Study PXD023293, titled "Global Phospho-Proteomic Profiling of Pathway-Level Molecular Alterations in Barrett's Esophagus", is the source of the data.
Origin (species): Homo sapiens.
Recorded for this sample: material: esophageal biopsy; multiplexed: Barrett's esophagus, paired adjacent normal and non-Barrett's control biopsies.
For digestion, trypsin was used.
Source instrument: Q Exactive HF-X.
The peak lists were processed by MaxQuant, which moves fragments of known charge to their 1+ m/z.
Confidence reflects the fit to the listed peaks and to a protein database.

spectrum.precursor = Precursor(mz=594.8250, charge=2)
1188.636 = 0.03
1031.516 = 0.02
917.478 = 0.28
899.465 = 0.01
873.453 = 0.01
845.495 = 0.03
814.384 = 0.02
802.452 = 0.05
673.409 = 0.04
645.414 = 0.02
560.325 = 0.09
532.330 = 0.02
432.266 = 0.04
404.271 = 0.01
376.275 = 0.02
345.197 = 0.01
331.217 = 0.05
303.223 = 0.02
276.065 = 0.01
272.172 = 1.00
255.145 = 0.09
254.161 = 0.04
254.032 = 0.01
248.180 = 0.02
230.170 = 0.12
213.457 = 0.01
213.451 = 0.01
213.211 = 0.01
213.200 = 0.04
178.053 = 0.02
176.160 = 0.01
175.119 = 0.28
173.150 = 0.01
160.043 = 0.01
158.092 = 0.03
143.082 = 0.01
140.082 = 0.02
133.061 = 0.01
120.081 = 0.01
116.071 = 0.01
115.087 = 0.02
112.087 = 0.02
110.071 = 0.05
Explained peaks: 175.119 [y_1]; 272.172 [y_2]; 331.217 [b_1]; 432.266 [b_2]; 560.325 [b_3]; 673.409 [b_4]; 802.452 [b_5]; 917.478 [b_6]; 158.092 [y_1-NH3]; 254.161 [y_2-H2O]; 255.145 [y_2-NH3]; 899.465 [b_6-H2O]; 303.223 [a_1]; 404.271 [a_2]; 532.330 [a_3]; 645.414 [a_4]; 1188.636 [precursor]; 112.087 [immonium R-NH3]; 230.170 [cleaved tag]
Ranked matches:
1) (tmt)-TTQIEDPR	high, 99%
Chemical formula: C47[13C]4H86N13[15N]O18
Calculated monoisotopic mass: 1187.6349 Da
Error: +0.5 ppm
Share of listed intensity explained: 84%
Backbone bonds with an ion: 7 of 7
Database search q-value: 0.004
Observed mass: 1187.635 Da
Stretches of unproven order: none